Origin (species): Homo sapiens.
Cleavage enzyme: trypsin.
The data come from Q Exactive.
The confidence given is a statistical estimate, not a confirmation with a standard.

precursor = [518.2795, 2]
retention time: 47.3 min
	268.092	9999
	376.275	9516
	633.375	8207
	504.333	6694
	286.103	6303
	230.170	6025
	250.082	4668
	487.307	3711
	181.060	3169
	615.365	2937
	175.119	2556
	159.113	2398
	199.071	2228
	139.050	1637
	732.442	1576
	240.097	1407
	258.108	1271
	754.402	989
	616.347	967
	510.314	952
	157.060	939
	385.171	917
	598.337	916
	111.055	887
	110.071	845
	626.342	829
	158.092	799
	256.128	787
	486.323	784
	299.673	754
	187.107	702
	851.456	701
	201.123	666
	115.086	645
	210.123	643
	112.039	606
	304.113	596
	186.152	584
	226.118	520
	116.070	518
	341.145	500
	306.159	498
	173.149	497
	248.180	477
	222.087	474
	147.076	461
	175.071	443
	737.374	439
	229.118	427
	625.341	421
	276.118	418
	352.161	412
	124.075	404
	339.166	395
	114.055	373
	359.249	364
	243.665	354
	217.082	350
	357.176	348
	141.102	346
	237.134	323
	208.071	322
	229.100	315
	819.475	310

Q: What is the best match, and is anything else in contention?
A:
- [+42.0106]-SSSVEQK[+229.1629]	almost certain, 99%

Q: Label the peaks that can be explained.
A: [(147.076, "internal SS-CO"), (157.060, "internal SS-H2O"), (159.113, "internal SV-CO"), (175.071, "internal SS"), (187.107, "internal SV"), (199.071, "b2-H2O"), (201.123, "internal VE-CO"), (217.082, "b2"), (229.118, "internal VE"), (230.170, "tag ion"), (240.097, "internal EQ-H2O"), (258.108, "internal EQ"), (276.118, "a3"), (286.103, "b3-H2O"), (304.113, "b3"), (339.166, "internal VEQ-H2O"), (357.176, "internal VEQ"), (359.249, "y1-NH3"), (376.275, "y1"), (385.171, "b4-H2O"), (486.323, "y2-H2O"), (487.307, "y2-NH3"), (504.333, "y2"), (615.365, "y3-H2O"), (616.347, "y3-NH3"), (633.375, "y3"), (732.442, "y4"), (819.475, "y5")]

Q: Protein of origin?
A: PHD finger protein 6 (PHF6, Q8IWS0), residues 2 to 8.